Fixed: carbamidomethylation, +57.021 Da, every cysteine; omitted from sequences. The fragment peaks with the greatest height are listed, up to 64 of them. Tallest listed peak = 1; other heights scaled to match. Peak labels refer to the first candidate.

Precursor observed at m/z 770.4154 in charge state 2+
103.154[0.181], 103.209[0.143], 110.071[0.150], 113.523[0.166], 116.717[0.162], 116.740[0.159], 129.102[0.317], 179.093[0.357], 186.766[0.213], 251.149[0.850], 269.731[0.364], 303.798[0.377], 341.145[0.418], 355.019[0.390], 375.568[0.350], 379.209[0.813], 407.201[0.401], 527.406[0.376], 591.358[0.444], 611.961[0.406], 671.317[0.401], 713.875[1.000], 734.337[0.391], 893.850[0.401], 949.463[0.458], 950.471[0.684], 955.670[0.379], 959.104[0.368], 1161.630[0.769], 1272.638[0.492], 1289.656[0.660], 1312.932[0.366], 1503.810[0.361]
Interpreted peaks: 949.463 [y8] | 1161.630 [y10 +LV] | 713.875 [y12²⁺ +HQ] | 251.149 [b2 +IH] | 379.209 [b3 +Q] | 591.358 [b5 +LV] | 129.102 [y1-H2O] | 1272.638 [y11-NH3] | 110.071 [immonium H]
Assignment: IHQLVHTGEKSYK, probability 90%
PTMs: none; Formula: C69H110N20O20; Calculated monoisotopic mass: 1538.8205 Da; Error: -2.8 ppm; Explained intensity: 38%; Backbone bonds with an ion: 4 of 12

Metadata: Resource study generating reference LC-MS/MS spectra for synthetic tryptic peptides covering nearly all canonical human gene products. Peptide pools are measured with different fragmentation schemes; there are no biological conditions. Recorded for this sample: run type: standard. How were the ions fragmented? By HCD. Source: synthetic peptides.